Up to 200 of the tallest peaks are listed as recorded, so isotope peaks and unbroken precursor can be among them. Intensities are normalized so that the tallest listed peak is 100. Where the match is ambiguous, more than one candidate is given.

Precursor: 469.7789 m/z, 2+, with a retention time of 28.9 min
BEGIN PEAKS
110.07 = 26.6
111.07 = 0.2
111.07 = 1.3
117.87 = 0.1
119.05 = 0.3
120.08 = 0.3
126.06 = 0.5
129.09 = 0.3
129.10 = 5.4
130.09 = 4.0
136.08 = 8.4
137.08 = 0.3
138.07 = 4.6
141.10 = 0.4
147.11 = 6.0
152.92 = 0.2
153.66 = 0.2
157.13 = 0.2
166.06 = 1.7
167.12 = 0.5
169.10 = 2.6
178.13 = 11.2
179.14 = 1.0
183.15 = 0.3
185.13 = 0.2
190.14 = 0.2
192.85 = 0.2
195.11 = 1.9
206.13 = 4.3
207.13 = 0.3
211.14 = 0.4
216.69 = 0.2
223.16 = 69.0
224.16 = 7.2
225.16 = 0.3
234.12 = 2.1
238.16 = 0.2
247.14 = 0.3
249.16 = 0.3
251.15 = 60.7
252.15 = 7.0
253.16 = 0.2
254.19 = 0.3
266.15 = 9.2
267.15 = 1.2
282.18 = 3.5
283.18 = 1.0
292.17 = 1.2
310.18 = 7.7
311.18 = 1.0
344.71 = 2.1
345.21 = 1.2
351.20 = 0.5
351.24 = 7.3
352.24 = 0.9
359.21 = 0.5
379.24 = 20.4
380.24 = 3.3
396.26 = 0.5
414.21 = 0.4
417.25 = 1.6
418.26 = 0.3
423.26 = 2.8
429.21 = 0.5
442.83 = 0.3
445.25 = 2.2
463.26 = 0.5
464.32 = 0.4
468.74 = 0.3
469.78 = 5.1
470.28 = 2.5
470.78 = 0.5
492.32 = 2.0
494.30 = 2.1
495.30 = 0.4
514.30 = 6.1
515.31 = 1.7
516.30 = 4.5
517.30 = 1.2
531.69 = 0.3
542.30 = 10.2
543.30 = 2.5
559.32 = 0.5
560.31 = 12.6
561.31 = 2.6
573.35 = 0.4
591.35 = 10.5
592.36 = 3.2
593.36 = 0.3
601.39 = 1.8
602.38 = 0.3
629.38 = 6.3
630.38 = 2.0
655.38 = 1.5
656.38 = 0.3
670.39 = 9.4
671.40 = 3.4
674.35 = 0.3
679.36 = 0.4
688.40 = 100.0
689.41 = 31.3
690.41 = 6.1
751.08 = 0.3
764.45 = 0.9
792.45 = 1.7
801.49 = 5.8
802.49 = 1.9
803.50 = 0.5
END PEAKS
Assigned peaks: immonium H (110.07), immonium H isotope (111.07), y1-H2O (129.10), y1-NH3 (130.09), immonium Y (136.08), immonium Y isotope (137.08), int PA-CO (141.10), y1 (147.11), int AL-CO (157.13), int PP-CO (167.12), int PA (169.10), int LP-CO (183.15), int AL (185.13), int PP (195.11), int LP (211.14), a2 (223.16), a2 isotope (224.16), a2 2nd isotope (225.16), b2 (251.15), b2 isotope (252.15), b2 2nd isotope (253.16), int PPA (266.15), int PPA isotope (267.15), int PAL (282.18), int PAL isotope (283.18), y2-H2O (292.17), y2 (310.18), y2 isotope (311.18), y6++ (344.71), y6++ isotope (345.21), int LPPA (379.24), int LPPA isotope (380.24), y3 (423.26), int PALY (445.25), precursor++ (469.78), precursor++ isotope (470.28), precursor++ 2nd isotope (470.78), y4 (494.30), y4 isotope (495.30), b5 (516.30), b5 isotope (517.30), int PPALY (542.30), int PPALY isotope (543.30), y5 (591.35), y5 isotope (592.36), y5 2nd isotope (593.36), a6 (601.39), b6 (629.38), b6 isotope (630.38), y6 (688.40), y6 isotope (689.41), y6 2nd isotope (690.41), a7 (764.45), b7 (792.45), y7 (801.49), y7 isotope (802.49)
Best candidate: HLPPALYK (very strong)
Modified residues: none
Precursor error: +5.0 ppm
From protein: Podocan (PODN, Q7Z5L7)
Residues: 235-242
Observed mass: 937.543 Da
Residues the ladder does not order: none

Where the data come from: Taxon: Homo sapiens. Digestion enzyme: trypsin. Ion dissociation was performed by HCD.